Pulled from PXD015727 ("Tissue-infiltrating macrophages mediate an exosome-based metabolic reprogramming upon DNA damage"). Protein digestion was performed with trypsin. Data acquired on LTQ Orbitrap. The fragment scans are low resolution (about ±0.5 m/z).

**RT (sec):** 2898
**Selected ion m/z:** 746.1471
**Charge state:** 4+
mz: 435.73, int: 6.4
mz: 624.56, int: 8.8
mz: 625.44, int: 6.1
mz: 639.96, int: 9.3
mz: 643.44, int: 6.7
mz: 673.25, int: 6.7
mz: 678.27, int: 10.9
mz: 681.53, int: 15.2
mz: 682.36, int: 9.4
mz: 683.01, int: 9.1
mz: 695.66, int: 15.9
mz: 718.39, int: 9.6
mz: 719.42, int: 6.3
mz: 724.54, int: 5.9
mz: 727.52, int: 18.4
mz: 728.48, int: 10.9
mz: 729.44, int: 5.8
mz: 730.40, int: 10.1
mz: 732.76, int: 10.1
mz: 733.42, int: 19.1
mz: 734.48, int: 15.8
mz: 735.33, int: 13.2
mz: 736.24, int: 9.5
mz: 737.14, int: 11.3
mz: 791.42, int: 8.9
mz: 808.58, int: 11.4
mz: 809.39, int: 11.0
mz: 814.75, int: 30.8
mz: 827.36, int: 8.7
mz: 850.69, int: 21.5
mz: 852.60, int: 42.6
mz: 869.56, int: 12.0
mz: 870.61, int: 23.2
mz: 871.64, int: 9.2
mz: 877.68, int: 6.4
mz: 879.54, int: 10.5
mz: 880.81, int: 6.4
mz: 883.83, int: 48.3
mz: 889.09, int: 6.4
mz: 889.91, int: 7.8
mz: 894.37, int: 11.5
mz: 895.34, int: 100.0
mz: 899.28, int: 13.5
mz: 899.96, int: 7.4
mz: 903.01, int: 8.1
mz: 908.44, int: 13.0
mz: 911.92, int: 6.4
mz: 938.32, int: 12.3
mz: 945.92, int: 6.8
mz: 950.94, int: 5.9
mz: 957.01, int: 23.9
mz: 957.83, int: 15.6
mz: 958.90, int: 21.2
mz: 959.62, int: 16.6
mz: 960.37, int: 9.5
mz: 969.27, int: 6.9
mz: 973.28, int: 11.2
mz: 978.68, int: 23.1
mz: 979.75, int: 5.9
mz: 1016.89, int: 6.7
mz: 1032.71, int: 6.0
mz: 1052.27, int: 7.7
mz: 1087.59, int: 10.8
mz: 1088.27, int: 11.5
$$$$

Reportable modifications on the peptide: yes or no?
No.

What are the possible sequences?
IWKLADVDKDGLLDDEEFALANHLIK
Confidence: 99%

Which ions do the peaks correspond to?
  624.56 y5
  695.66 y6
  808.58 y7
  879.54 y8
  852.60 y23(3+)
  727.52 b6
  978.68 b17(2+)
  1052.27 b18(2+)
  1087.59 b19(2+)
  814.75 y14(2+) or y22(3+)
  957.01 y17(2+) or y25(3+)
  728.48 b6 13C